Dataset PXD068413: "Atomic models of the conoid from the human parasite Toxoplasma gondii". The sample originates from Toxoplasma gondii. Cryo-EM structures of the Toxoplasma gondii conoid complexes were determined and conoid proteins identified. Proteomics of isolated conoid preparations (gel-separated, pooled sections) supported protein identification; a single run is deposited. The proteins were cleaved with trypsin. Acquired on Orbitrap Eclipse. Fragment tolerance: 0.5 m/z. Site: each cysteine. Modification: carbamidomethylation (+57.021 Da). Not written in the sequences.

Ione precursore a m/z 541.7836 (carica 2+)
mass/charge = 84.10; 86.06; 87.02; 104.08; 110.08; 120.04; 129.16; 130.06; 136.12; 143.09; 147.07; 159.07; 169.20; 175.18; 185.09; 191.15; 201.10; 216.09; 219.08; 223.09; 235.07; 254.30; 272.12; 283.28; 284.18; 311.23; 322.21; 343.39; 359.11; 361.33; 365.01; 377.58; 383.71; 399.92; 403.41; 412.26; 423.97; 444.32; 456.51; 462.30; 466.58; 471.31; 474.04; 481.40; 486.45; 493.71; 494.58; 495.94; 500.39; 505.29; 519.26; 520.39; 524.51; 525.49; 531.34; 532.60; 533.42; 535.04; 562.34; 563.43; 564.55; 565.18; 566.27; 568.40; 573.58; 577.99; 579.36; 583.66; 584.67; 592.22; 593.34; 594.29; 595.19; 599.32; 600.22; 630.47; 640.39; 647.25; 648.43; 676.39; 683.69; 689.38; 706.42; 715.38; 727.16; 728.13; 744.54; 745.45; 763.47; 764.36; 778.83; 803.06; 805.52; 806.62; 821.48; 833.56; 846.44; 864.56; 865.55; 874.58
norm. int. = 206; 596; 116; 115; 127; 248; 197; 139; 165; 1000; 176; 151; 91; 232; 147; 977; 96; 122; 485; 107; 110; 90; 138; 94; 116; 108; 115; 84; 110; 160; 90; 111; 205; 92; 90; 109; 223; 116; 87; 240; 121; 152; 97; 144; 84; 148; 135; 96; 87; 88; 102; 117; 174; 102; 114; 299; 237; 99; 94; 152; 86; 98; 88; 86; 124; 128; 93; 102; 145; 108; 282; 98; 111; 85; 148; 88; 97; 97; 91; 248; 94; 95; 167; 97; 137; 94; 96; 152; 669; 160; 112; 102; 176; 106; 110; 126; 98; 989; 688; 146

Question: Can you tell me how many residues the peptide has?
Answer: A total of 10 residues.

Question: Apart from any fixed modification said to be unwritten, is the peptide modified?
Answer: No modifications to list.

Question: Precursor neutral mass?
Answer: From (m/z − 1.00728) × 2 we get 1081.553 Da.

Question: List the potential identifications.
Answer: SMTGLMTTLK
Confidence: very high, 99%

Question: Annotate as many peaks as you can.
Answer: 86.06 imm L/I, 104.08 imm M, 129.16 y(1)-H2O, 147.07 y(1), 191.15 a(2), 201.10 b(2)-H2O, 219.08 b(2), 359.11 b(4)-H2O, 361.33 y(3), 444.32 y(4)-H2O, 462.30 y(4), 593.34 y(5), 594.29 y(5) M+1, 706.42 y(6), 745.45 y(7)-H2O, 763.47 y(7), 764.36 y(7) M+1, 864.56 y(8), 865.55 y(8) M+1

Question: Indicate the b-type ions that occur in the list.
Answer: b2.

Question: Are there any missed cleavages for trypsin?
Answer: There are none.

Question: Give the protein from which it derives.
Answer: Myosin H (TGME49_243250, A0A125YQD4), residues 636 to 645.